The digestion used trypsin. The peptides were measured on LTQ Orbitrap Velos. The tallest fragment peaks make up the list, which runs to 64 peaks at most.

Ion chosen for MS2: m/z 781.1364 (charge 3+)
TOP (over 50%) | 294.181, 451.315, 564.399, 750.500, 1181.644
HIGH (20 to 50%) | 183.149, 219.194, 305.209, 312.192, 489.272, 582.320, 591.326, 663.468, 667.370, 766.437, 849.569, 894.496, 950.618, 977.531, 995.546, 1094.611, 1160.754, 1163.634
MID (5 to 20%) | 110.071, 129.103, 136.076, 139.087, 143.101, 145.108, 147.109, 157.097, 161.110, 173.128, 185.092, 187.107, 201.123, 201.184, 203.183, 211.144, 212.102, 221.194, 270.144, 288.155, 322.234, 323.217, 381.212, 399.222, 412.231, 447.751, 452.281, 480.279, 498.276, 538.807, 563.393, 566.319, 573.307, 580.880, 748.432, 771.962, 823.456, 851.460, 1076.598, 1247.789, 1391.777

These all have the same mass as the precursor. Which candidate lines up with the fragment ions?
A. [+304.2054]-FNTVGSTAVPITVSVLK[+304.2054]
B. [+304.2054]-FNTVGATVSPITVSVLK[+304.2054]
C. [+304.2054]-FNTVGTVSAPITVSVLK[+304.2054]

B
The number of matched b and y ions is 15 for A, 19 for B and 15 for C.

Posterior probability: 0.99
Interpreted peaks:
  129.103 internal-VG-CO
  157.097 internal-VG
  173.128 internal-TV-CO
  183.149 internal-PI-CO
  185.092 internal-SP
  187.107 internal-VS
  201.123 internal-TV
  211.144 internal-PI
  270.144 internal-TVS-H2O
  288.155 internal-TVS
  294.181 internal-PIT-H2O
  305.209 cleaved tag
  312.192 internal-PIT
  399.222 internal-SPIT
  451.315 y1
  452.281 b1
  564.399 y2
  566.319 b2
  580.880 y8(2+)
  663.468 y3
  667.370 b3
  748.432 b4-H2O
  750.500 y4
  766.437 b4
  823.456 b5
  849.569 y5
  894.496 b6
  950.618 y6
  977.531 b7-H2O
  995.546 b7
  1076.598 b8-H2O
  1094.611 b8
  1160.754 y8
  1163.634 b9-H2O
  1181.644 b9
  1247.789 y9
  1391.777 b11